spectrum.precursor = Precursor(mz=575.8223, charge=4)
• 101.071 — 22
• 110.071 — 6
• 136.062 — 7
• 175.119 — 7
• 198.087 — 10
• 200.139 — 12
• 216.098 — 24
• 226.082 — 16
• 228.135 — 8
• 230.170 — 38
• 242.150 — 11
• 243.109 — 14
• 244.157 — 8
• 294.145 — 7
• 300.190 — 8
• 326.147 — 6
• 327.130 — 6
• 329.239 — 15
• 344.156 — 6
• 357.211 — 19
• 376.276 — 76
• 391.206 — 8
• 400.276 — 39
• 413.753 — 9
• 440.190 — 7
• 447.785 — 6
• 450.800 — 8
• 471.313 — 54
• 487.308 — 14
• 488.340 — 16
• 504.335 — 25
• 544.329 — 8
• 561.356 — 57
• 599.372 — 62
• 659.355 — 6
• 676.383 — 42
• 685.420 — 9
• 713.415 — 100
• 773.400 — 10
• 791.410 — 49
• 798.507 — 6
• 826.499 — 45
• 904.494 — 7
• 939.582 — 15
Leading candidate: (+229.16)-VAAQNLIQNTNIDN(+0.98)GQK(+229.16)
How sure: 0.99
Chemical formula: C92[13C]8H168N26[15N]2O33
Calculated monoisotopic mass: 2299.2538 Da
Precursor mass error: +2.7 ppm
Matched intensity: 86%
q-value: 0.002
Organism: Rattus norvegicus
Measured neutral mass: 2299.260 Da
Order taken from the database: Q8-N11
Assignments: 101.071 is imm Q; 198.087 is int. NT-H2O; 200.139 is int. NL-CO; 216.098 is int. NT; 228.135 is int. NL; 230.170 is cleaved tag; 242.150 is int. IQ; 243.109 is int. QN; 244.157 is y(2)-NH3 2+; 326.147 is int. QNT-H2O; 329.239 is b(1); 344.156 is int. QNT; 376.276 is y(1); 400.276 is b(2); 471.313 is b(3); 487.308 is y(2)-NH3; 504.335 is y(2); 544.329 is y(3)-NH3; 561.356 is y(3); 599.372 is b(4); 659.355 is y(4)-NH3; 676.383 is y(4); 685.420 is a(5); 713.415 is b(5); 773.400 is y(5)-H2O; 791.410 is y(5); 798.507 is a(6); 826.499 is b(6); 904.494 is y(6); 939.582 is b(7)

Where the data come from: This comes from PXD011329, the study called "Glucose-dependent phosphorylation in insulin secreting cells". The specimen is from Rattus norvegicus. Sample conditions: strain: INS-1E; material: cell lysate; medium: Krebs-Ringer bicarbonate HEPES buffer; extract: TiO2 phosphopeptide-enriched; multiplexed conditions: high glucose 16.7 mM and low glucose 2.5 mM at 5, 30 and 60 min. The proteins were cleaved with trypsin. What were the spectra measured on? LTQ Orbitrap Elite.